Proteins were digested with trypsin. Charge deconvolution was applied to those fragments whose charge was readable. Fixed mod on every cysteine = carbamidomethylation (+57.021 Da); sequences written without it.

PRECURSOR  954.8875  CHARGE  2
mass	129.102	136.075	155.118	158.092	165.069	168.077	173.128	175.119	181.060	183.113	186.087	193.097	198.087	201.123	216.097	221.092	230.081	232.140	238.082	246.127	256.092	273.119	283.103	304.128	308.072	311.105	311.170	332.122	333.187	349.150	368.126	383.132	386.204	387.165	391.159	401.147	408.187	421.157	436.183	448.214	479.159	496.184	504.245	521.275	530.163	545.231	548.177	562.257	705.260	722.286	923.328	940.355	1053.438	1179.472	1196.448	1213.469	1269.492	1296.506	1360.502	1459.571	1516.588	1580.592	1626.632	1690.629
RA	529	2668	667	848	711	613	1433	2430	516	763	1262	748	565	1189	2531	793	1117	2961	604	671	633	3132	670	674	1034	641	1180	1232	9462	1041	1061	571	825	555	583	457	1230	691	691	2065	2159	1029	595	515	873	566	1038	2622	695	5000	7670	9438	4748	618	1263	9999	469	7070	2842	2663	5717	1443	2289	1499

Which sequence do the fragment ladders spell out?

Precursor m/z 954.8875 at 2+ works out to 1907.760 Da neutral mass.

The y-ion series, read from the C-terminus, with a start of 19.018 (water plus a proton):
y1 175.119: +156.101 = R
y2 232.140: +57.021 = G
y3 333.187: +101.047 = T
y4 448.214: +115.027 = D
y5 562.257: +114.043 = N
y6 722.286: +160.029 = C(+57.02)
y? 940.355: +218.069 = a mass that would fit A + M(+15.99), or M + S
y? 1053.438: +113.083 = L/I
y? 1213.469: +160.031 = C(+57.02)
y? 1360.502: +147.033 = M(+15.99)
y? 1580.592: +220.090 = a mass that would fit G + Y
Final y -> MH+: 328.18 = a stretch of undetermined residues

b ladder, read from the N-terminal end, beginning with a proton (1.007):
b2 201.123: +200.116 = a mass that would fit L/I + S, or T + V
b4 386.204: +185.081 = a mass that would fit A + N, or G + Q

From b 201.123, y 1580.592 and the neutral mass: 128.06 = Q
From b 386.204, y 1580.592 and the neutral mass: 57.02 = G
From b 386.204, y 1360.502 and the neutral mass: 163.07 = Y

These singly charged ions give only part of the sequence: <200.116>QGYM(ox)CL<218.069>CNDTGR. Mass does not tell L from I, so L stands for either.

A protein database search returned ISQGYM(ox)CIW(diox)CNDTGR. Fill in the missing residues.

- IS: calculated 200.116, observed 200.116
- W(diox): calculated 218.069, observed 218.069
Calculated mass 1907.760 Da; observed 1907.760 Da.

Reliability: good
Fragment matches:
immonium Y 136.075
y1-NH3 158.092
a2 173.128
y1 175.119
b2-H2O 183.113
int QG 186.087
int GY-CO 193.097
int SQ-H2O 198.087
b2 201.123
int SQ 216.097
int GY 221.092
y2 232.140
int SQG 273.119
int M(ox)C 308.072
int YM(ox) 311.105
b3-H2O 311.170
y3 333.187
int QGY 349.150
int GYM(ox) 368.126
b4 386.204
int M(ox)CI 421.157
int SQGY 436.183
y4 448.214
int QGYM(ox) 496.184
y5-NH3 545.231
y5 562.257
y6-NH3 705.260
y6 722.286
y7-NH3 923.328
y7 940.355
y8 1053.438
y9-NH3 1196.448
y9 1213.469
y10-CH4SO 1296.506
y10 1360.502
y11-CH4SO 1459.571
y12-CH4SO 1516.588
y12 1580.592
y13-H2O 1690.629